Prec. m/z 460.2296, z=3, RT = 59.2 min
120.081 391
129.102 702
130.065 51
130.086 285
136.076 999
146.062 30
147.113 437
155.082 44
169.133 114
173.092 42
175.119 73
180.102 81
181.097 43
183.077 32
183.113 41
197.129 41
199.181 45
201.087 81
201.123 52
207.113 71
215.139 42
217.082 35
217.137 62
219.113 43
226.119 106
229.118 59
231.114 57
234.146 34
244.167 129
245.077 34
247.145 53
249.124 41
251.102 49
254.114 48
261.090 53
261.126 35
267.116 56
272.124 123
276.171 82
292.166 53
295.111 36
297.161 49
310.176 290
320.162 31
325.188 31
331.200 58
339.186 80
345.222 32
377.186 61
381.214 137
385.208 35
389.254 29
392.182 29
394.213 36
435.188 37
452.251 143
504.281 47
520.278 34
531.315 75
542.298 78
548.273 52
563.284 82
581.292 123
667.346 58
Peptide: FKIDYMEAAYK, confident, 99%
Modified residues: none | Molecular formula: C65H95N13O18S | Calculated mass: 1377.6639 Da | Error: +2.2 ppm | Backbone bonds with an ion: 9 of 10 | Neutral mass: 1377.667 Da
Peak identities: imm(Y) 136.076, y1-18 129.102, y1 147.113, imm(F) 120.081, y2 310.176, y1-17 130.086, y4 452.251, y3 381.214, int(EAA) 272.124, y5 581.292, y5-18 563.284, b2 276.171, int(EA) 201.087, int(ID) 229.118, b5 667.346, int(YM-28) 267.116, y2-18 292.166, int(ME) 261.090, int(ID-28) 201.123, int(EAA-18) 254.114, b4 504.281, int(EA-28) 173.092, int(EAAY) 435.188, int(YM) 295.111, int(KIDY) 520.278, int(EA-18) 183.077, int(IDY) 392.182, b3 389.254

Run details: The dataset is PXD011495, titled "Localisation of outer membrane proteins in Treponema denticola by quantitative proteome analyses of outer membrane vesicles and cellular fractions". Sample species: Treponema denticola ATCC 35405. Sample conditions: strain: ATCC 35405. The peptides result from digestion with trypsin. The mass spectrometer used was Q Exactive, with HCD as the fragmentation method.